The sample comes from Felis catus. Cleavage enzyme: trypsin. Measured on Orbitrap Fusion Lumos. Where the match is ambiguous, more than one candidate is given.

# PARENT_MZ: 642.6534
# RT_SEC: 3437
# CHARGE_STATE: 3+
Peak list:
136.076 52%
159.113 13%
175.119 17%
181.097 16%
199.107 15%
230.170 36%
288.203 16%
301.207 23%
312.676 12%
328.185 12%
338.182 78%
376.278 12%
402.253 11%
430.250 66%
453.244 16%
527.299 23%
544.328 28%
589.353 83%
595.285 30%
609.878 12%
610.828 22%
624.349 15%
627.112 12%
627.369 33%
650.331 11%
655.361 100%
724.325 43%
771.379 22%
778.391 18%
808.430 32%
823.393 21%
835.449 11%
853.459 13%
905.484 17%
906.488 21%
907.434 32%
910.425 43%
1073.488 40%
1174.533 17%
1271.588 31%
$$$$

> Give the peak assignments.
136.076: imm Y; 175.119: y1; 181.097: int. PT-H2O; 199.107: int. PT; 230.170: whole tag; 301.207: b1; 338.182: y2; 402.253: a2; 430.250: b2; 527.299: b3; 595.285: y5; 627.369: a4; 655.361: b4; 724.325: y6; 823.393: y7; 835.449: b6-H2O; 853.459: b6; 910.425: y8; 1073.488: y9; 1174.533: y10; 1271.588: y11

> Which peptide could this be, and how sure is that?
(tmt)-AEPQPTYSVEAADYR (99%)

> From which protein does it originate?
SH3 domain-containing protein (CTTN, A0ABI8AHJ4), residues 540 to 554.